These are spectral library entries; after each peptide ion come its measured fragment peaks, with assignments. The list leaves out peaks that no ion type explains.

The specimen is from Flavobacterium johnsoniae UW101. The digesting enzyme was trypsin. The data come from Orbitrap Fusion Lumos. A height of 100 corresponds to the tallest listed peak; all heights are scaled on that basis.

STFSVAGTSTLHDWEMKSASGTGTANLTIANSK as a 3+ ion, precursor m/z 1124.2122
161.092 = 14 a2
171.077 = 16 b2-H2O
189.087 = 38 b2
217.097 = 18 internal FS-H2O
234.145 = 34 y2
235.108 = 18 internal FS
253.093 = 14 internal HD
318.145 = 69 b3-H2O
331.162 = 14 y3-NH3
336.156 = 24 b3
348.188 = 44 y3
405.177 = 100 b4-H2O
419.225 = 88 y4
423.189 = 41 b4
504.247 = 36 b5-H2O
532.309 = 47 y5
633.358 = 46 y6
746.442 = 25 y7
860.484 = 26 y8
931.524 = 27 y9
1034.520 = 13 b11-H2O
1089.591 = 46 y11
1151.043 = 27 y22-H2O^2
1160.053 = 21 y22^2
1160.555 = 32 y22^2 13C
1190.629 = 19 y12
1247.660 = 42 y13
1301.633 = 15 y25-H2O^2
1304.610 = 14 b13
1310.635 = 17 y25^2
1317.674 = 13 y14-NH3
1334.691 = 71 y14
1361.164 = 13 y26^2
1380.663 = 20 y27-H2O^2
1389.670 = 34 y27^2
1405.731 = 30 y15
1416.181 = 13 y28-H2O^2
1425.191 = 42 y28^2
1474.734 = 24 y29^2
1492.760 = 54 y16
1751.886 = 16 y18
Confidence in the match: very strong, 99%